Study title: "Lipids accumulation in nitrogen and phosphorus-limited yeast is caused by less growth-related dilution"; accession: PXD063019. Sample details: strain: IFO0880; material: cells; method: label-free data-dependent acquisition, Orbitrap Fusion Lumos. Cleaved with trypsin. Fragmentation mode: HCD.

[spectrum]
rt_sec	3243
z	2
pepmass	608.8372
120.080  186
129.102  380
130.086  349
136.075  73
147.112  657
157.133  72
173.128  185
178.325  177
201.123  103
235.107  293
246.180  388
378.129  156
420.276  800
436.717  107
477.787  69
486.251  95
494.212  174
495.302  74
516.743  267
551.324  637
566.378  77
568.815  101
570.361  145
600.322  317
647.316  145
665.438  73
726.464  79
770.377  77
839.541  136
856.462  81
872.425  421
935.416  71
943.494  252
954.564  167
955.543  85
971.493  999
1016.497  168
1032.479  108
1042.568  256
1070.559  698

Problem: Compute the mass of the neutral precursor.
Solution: Evaluating 2 × (m/z − 1.00728) gives 1215.660 Da.

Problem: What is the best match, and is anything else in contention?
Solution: N(deam)FDLRPGAVVK
Match confidence: near certain, 99%
Alternatives: none found

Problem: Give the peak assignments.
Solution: immonium F (120.080); y1-H2O (129.102); y1-NH3 (130.086); y1 (147.112); a2 (235.107); y2 (246.180); b3 (378.129); y8^2+ (420.276); b8^2+ (436.717); y9^2+ (477.787); b9^2+ (486.251); y10^2+ (551.324); y6 (570.361); precursor-NH3^2+ (600.322); b5 (647.316); y7 (726.464); y8 (839.541); b8 (872.425); a9 (943.494); y9 (954.564); b9 (971.493); a10 (1042.568); b10 (1070.559)

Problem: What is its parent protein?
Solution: S-adenosylmethionine synthase (AAT19DRAFT_13771, A0A2T0A9U3, Rhodotorula toruloides), residues 382 to 392; it is shared, with other genes numbering 1.

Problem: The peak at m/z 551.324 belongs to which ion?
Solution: m/z 551.324 corresponds to y10^2+, i.e. the last 10 residues (FDLRPGAVVK), charge 2+.

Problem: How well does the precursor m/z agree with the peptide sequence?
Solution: Theoretical m/z 608.8379; mass error -1.1 ppm.